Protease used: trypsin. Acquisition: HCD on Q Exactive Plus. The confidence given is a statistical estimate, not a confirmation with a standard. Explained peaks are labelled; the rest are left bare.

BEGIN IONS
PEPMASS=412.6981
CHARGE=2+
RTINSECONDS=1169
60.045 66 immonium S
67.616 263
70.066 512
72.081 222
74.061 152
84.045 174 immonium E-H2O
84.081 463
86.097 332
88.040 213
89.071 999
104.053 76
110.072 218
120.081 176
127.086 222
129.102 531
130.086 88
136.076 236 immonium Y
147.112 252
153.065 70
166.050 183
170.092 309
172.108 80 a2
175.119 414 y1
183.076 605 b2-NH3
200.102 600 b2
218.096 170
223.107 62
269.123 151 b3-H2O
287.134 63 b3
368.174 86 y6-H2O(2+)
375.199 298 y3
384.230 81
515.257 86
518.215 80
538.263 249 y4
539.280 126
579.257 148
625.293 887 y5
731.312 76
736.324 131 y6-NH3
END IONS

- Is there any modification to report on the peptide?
  Nope.

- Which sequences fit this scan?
  AQSYAER (98%)

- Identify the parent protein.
  Phosphoribosyl pyrophosphate synthase-associated protein 1 (PRPSAP1, Q14558), residues 184 to 190.

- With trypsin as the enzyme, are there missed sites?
  No.

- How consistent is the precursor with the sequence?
  Expected m/z 412.6985; deviation -0.9 ppm.